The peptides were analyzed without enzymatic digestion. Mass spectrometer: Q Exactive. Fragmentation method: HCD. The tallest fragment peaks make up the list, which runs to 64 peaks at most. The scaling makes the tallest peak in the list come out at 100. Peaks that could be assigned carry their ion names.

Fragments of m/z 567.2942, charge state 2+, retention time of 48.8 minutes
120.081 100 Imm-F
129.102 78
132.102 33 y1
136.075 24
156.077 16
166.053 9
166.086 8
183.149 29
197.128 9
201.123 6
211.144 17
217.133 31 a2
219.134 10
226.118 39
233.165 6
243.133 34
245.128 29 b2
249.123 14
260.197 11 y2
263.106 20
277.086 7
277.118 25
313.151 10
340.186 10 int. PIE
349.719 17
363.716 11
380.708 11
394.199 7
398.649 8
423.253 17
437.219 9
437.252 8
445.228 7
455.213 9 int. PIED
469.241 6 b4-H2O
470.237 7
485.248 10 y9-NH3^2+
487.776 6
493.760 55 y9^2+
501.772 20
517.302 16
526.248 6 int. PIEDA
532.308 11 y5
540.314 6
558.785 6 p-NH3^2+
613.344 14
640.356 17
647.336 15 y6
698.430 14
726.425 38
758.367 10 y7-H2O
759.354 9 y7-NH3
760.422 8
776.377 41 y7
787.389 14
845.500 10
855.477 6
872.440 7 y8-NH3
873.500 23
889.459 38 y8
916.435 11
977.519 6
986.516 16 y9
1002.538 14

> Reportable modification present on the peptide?
No.

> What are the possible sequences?
FPIEDASNKL [99%]

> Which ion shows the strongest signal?
The ion Imm-F gives the peak at m/z 120.081; it corresponds to the immonium ion of phenylalanine.

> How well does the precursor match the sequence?
Calculated m/z: 567.2955; error: -2.3 ppm.

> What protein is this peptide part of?
Histone-lysine N-methyltransferase 2A (KMT2A, Q03164), residues 3946 to 3955; number of other genes with the same peptide: 1.

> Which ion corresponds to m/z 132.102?
m/z 132.102 corresponds to y1, i.e. the last residue (L), charge 1+.